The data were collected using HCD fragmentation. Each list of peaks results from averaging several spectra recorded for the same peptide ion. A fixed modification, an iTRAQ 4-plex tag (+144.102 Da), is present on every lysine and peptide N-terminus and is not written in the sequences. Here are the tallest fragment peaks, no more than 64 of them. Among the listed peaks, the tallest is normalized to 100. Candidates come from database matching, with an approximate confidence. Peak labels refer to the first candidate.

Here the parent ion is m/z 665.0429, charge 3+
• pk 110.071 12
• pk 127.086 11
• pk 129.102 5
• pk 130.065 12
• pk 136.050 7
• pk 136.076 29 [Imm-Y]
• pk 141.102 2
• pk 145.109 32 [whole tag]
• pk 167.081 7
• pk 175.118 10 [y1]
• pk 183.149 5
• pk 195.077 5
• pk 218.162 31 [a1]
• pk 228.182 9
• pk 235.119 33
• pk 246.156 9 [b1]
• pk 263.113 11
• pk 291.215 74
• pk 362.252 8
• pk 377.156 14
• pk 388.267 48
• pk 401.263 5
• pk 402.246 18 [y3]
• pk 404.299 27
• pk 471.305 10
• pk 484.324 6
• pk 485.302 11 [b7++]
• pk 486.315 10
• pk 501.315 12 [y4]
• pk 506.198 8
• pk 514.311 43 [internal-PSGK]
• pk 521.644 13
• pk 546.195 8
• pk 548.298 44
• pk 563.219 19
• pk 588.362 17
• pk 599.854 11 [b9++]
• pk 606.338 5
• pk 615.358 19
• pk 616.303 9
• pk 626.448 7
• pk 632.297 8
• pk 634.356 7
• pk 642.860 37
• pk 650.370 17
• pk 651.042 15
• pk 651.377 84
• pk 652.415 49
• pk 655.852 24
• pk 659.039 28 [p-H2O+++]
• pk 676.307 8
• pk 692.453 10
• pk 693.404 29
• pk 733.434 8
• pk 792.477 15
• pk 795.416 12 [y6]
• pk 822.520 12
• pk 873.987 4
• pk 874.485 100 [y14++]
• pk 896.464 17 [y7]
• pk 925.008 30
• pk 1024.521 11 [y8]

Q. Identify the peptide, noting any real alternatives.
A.
- TPSGKPIQTMYVLNR [confident]